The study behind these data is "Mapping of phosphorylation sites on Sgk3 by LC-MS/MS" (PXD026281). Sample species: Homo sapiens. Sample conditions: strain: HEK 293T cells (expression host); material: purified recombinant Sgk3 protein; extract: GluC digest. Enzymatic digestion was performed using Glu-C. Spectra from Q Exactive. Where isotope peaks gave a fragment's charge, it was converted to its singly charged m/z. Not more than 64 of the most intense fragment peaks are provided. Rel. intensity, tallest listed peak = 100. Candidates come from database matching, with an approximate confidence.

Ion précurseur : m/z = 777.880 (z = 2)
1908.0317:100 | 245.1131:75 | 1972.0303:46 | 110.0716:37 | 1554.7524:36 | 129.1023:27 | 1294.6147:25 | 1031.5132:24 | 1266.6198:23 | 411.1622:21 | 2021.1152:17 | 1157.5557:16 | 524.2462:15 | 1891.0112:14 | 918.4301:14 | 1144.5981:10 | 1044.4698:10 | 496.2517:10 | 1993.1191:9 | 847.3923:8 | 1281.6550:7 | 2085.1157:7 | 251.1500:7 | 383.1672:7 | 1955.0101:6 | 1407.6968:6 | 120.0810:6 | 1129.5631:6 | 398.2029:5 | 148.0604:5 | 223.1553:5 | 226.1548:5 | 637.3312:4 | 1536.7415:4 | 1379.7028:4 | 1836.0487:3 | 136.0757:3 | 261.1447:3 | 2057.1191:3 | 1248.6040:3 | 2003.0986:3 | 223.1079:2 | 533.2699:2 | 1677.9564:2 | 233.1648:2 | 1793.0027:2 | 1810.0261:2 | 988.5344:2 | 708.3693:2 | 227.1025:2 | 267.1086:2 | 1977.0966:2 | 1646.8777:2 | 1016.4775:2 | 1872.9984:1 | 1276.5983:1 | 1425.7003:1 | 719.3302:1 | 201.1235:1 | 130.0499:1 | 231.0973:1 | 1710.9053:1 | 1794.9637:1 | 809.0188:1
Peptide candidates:
  SGEHIIAGAGELHLE with a sodium ion in place of a proton (+21.982 Da) (unlocalised) [strong, 90%]
Source protein: Elongation factor 2 (EEF2, P13639) | Observed mass: 1553.745 Da
Peak annotations: H immonium 110.07, y1-H2O 130.05, y1 148.06, y2 261.14, a4 383.17, y3 398.20, b4 411.16, a5 496.25, b5 524.25, b6 637.33, b7 708.37, y6 719.33, y8 847.39, y9 918.43, a11 1016.48, y10 1031.51, b11 1044.47, a12 1129.56, y11 1144.60, b12 1157.56, a13 1266.62, b13-H2O 1276.60, y12 1281.66, b13 1294.61, a14 1379.70, b14 1407.70, prec 1554.75